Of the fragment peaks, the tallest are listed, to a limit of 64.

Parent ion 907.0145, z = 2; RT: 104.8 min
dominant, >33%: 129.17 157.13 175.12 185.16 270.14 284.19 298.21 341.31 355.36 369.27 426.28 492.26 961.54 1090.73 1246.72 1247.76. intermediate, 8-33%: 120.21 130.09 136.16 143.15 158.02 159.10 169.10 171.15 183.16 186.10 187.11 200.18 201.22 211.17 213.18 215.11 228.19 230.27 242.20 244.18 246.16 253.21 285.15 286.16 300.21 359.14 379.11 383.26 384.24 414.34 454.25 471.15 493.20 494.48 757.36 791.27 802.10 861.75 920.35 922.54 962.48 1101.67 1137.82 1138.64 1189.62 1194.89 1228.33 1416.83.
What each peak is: 120.21 = Imm-F, 157.13 = a2 or y1-18, 175.12 = y1, 185.16 = b2, 228.19 = y2-18, 246.16 = y2, 270.14 = a3, 298.21 = b3, 369.27 = a4, 426.28 = a5, 454.25 = b5, 492.26 = y4, 493.20 = y4 iso1, 961.54 = y9, 962.48 = y9 iso1, 1090.73 = y10, 1101.67 = b12-18, 1189.62 = y11, 1246.72 = y12, 1247.76 = y12 iso1, 1416.83 = y14
Interpretation: LALVGIGVEPGLSDVFAR
P(correct): 99%
Not ruled out: n/a
PTMs: none; Molecular formula: C83H137N21O24; Monoisotopic mass: 1812.0145 Da; Precursor mass error: -0.0 ppm; Source protein: Saccharopine dehydrogenase (MSMEI_6145, I7FMN3); Organism: Mycolicibacterium smegmatis; Precursor neutral mass: 1812.014 Da; Residues whose order the peaks leave open: L1-A2, P10-D14, V15-F16

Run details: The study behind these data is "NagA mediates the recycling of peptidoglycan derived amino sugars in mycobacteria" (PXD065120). Sample species: Mycolicibacterium smegmatis. Cells grown in 7H9 to OD600 0.8, lysed by lysozyme, bead-beating and sonication; proteins run briefly on SDS-PAGE, in-gel trypsin digestion; nanoLC on Orbitrap Fusion, HCD, label-free. Experimental condition: material: whole cells; medium: Middlebrook 7H9; time: mid-exponential phase (OD600 0.8); genotype: wild type. Protease: trypsin. Tandem mass spectra were obtained on Orbitrap Fusion. Expect fragment mass errors of up to 0.5 m/z.